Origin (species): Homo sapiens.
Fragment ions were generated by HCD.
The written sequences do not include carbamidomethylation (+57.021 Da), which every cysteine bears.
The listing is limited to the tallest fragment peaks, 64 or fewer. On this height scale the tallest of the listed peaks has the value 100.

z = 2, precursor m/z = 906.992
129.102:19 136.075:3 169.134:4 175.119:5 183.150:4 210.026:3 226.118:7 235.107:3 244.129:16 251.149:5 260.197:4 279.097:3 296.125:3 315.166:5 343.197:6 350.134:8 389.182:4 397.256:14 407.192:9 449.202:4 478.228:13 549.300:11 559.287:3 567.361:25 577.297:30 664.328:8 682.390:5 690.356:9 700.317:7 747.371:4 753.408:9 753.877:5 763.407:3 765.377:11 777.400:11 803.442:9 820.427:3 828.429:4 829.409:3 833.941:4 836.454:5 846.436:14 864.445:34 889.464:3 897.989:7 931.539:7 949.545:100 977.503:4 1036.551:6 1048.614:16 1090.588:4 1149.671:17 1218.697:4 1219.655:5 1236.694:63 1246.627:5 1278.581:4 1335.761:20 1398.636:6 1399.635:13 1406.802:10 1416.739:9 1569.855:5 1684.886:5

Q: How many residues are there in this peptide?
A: Number of residues: 17.

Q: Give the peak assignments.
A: 260.197 -> y2 | 397.256 -> y3 | 567.361 -> y5 | 682.390 -> y6 | 949.545 -> y9 | 1048.614 -> y10 | 1149.671 -> y11 | 1236.694 -> y12 | 1335.761 -> y13 | 1406.802 -> y14 | 1569.855 -> y15 | 1684.886 -> y16 | 244.129 -> b2 | 407.192 -> b3 | 478.228 -> b4 | 577.297 -> b5 | 664.328 -> b6 | 765.377 -> b7 | 864.445 -> b8 | 1246.627 -> b12 | 1416.739 -> b14 | 777.400 -> b15^2 | 833.941 -> b16^2 | 129.102 -> y1-H2O | 931.539 -> y9-H2O | 226.118 -> b2-H2O | 389.182 -> b3-H2O | 559.287 -> b5-H2O | 747.371 -> b7-H2O | 846.436 -> b8-H2O | 549.300 -> a5 | 836.454 -> a8 | 897.989 -> precursor-H2O^2 | 235.107 -> int. YA | 251.149 -> int. LH | 279.097 -> int. DY | 350.134 -> int. DYA | 449.202 -> int. DYAV | 136.075 -> imm Y

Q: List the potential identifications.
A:
1. KDYAVSTVPVADGLHLK [99%]